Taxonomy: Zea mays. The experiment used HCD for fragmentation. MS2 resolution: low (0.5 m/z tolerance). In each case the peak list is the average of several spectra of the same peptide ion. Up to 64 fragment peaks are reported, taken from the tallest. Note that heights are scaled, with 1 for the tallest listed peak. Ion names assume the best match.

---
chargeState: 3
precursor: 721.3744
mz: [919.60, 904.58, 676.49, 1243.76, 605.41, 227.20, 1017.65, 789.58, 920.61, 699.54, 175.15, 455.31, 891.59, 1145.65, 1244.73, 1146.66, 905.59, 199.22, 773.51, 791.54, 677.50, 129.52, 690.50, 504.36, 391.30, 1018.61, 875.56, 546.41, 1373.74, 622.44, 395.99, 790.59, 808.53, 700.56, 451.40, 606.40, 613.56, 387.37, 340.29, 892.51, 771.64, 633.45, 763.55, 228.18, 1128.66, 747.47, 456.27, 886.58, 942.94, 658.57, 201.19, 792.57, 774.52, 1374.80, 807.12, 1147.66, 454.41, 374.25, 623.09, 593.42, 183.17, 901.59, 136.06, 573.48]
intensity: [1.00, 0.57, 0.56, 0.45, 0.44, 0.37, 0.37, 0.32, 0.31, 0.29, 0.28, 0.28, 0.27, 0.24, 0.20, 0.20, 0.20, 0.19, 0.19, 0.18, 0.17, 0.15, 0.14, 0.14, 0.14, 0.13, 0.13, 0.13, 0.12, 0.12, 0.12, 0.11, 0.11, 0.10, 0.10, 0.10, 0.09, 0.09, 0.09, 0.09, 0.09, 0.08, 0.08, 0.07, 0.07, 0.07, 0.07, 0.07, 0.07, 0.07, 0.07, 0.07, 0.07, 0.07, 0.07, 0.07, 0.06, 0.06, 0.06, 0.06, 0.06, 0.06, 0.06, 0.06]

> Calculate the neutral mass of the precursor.
Subtract 1.00728 from the m/z and multiply the result by 3: 2161.101 Da.

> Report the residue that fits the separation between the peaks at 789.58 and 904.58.
The difference is 115.00, which corresponds to aspartate (D), residue mass 115.03.

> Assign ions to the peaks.
b8 at 919.60, y8 at 904.58, y6 at 676.49, y11 at 1243.76, y5 at 605.41, y9 at 1017.65, y7 at 789.58, b8 isotope at 920.61, y1 at 175.15, a8 at 891.59, b10 at 1145.65, y11 isotope at 1244.73, y8 isotope at 905.59, b7-H2O at 773.51, b7 at 791.54, y6 isotope at 677.50, b6 at 690.50, y4 at 504.36, y3 at 391.30, y9 isotope at 1018.61, b4 at 546.41, b12 at 1373.74, y11++ at 622.44, y7 isotope at 790.59, y5 isotope at 606.40, y11-H2O++ at 613.56, b5 at 633.45, a7 at 763.55, y6-H2O at 658.57, b7 isotope at 792.57, b12 isotope at 1374.80, y3-NH3 at 374.25, b8-H2O at 901.59, b10++ at 573.48

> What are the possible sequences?
FRIESGTQPEIDLATITDR (confident, 99%)

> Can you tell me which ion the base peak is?
It is b8 at m/z 919.60: the first 8 residues (FRIESGTQ), charge 1+.

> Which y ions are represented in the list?
y1, y3, y4, y5, y6, y7, y8, y9 and y11.

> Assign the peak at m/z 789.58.
m/z 789.58, ion y7, the last 7 residues (LATITDR), charge 1+.

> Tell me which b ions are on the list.
b4, b5, b6, b7, b8, b10 and b12.